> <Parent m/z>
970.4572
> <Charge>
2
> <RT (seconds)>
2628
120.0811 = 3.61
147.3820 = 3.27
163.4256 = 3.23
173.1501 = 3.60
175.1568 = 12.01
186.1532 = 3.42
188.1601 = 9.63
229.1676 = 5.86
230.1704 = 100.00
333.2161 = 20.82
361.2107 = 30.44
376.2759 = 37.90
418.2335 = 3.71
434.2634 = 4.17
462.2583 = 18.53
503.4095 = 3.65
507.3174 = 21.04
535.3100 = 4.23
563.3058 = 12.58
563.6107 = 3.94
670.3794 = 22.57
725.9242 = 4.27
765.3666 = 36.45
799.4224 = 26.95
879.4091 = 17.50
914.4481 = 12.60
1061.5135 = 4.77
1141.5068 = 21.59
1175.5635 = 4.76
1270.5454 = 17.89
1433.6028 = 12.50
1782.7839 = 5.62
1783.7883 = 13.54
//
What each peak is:
F immonium 120.0811
intact tag 230.1704
a1 333.2161
b1 361.2107
y1 376.2759
a2 434.2634
b2 462.2583
y2 507.3174
a3 535.3100
b3 563.3058
y3 670.3794
b5 765.3666
y4 799.4224
b6 879.4091
y5 914.4481
y6 1061.5135
b8 1141.5068
y7 1175.5635
b9 1270.5454
b10 1433.6028
Likeliest peptide: (tmt)-MTTSDNFDEYMK(tmt) - 0.99
Chemical formula: C78[13C]8H132N16[15N]2O28S2
Explained intensity: 85%
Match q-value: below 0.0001
Source protein: Fatty acid binding protein 11a (fabp4a, Q66I80)
Measured neutral mass: 1938.900 Da
Stretches of unproven order: S4-D5

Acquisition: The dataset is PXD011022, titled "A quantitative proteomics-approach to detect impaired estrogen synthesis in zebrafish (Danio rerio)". In terms of species, the sample is from Danio rerio. Recorded for this sample: material: testis; time: 21 days exposure. Digestion was done with trypsin. The peptides were measured on Q Exactive.